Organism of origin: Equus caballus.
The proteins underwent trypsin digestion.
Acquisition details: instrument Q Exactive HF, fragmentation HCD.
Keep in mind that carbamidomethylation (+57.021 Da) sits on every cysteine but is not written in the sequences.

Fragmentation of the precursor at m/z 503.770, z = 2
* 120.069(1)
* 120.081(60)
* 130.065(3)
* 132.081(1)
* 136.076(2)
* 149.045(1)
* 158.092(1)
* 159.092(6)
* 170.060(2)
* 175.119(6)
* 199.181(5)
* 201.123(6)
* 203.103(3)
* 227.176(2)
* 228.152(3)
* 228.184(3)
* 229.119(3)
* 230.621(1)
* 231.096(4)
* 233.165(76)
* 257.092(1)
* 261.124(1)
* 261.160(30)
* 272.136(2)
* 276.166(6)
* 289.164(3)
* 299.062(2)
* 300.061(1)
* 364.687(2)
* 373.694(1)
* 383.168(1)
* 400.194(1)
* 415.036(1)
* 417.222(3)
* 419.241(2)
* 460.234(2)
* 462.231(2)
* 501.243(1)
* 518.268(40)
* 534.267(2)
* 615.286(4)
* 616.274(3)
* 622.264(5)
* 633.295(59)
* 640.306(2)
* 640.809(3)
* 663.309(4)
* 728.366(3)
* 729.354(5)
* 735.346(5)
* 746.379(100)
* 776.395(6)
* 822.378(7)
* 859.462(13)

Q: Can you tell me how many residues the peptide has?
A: 8 residues in total.

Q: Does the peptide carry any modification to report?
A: Nope.

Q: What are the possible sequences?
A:
  FLIDTQNR - firm

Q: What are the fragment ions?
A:
  120.081 imm F
  158.092 y1-NH3+
  175.119 y1+
  199.181 int. LI-CO
  201.123 int. ID-CO
  227.176 int. LI
  229.119 int. ID
  233.165 a2+
  261.160 b2+
  272.136 y2-NH3+
  289.164 y2+
  364.687 y6-H2O++
  373.694 y6++
  400.194 y3-NH3+
  417.222 y3+
  501.243 y4-NH3+
  518.268 y4+
  615.286 y5-H2O+
  616.274 y5-NH3+
  633.295 y5+
  728.366 y6-H2O+
  729.354 y6-NH3+
  746.379 y6+
  859.462 y7+
Another precursor seems to contribute: TEIEDFPR/2 at m/z 503.75, with b2+ 231.096, y3+ 419.241, y4+ 534.267, y5+ 663.309, y6+ 776.395